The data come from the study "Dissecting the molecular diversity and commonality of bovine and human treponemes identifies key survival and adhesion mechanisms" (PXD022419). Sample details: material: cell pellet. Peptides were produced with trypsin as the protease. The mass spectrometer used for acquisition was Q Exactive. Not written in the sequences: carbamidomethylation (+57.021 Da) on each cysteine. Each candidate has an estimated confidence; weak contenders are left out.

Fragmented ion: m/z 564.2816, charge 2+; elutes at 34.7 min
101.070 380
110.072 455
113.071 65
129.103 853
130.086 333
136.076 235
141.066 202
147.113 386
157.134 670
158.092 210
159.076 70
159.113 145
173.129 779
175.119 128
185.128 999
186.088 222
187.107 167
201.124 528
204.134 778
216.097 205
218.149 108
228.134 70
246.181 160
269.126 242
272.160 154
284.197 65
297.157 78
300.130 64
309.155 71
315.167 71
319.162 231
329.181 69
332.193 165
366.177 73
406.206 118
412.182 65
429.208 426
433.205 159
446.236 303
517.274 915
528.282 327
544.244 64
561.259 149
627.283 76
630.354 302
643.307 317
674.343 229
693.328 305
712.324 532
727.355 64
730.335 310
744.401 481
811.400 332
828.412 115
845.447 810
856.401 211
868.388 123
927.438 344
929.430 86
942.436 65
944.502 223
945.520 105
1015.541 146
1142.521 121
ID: SIAYSVTACR
Confidence in the match: probable, 90%
Also possible: none
Modifications: only the fixed ones; Explained intensity: 17%; Neutral mass: 1126.549 Da
What each peak is: [(136.08, "imm Y"), (158.09, "y1-NH3"), (173.13, "a2"), (175.12, "y1"), (201.12, "b2"), (272.16, "b3"), (693.33, "y6"), (856.40, "y7"), (927.44, "y8")]
Probable second peptide in the scan: LAVTNIANNAK, 2+, precursor 564.82. Ions: y1 147.11, b2 185.13, y2 218.15, b3 284.20, y3 332.19, y4 446.24, y5 517.27, y6 630.35, y7 744.40, y8 845.45